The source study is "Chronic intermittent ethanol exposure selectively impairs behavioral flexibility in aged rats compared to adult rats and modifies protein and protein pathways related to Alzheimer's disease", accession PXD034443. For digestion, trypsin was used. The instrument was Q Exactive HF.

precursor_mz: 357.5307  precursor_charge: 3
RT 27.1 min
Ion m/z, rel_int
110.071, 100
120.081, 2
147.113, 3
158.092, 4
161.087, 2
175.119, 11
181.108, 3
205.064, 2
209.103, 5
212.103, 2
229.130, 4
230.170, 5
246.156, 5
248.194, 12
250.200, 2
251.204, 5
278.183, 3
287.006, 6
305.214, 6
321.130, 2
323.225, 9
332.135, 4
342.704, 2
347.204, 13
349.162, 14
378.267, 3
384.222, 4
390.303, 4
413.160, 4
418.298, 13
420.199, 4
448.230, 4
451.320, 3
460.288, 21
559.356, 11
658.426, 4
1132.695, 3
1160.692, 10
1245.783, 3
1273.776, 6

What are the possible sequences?
1) M(+15.99)GAHVVLTAR: 99%

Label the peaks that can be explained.
  110.071 immonium H
  158.092 y1-17
  175.119 y1
  181.108 int AH-28
  205.064 b2
  209.103 int AH
  212.103 b3-64
  229.130 y2-17
  246.156 y2
  347.204 y3
  349.162 b4-64
  413.160 b4
  448.230 b5-64
  460.288 y4
  559.356 y5
  658.426 y6

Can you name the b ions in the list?
b2 and b4.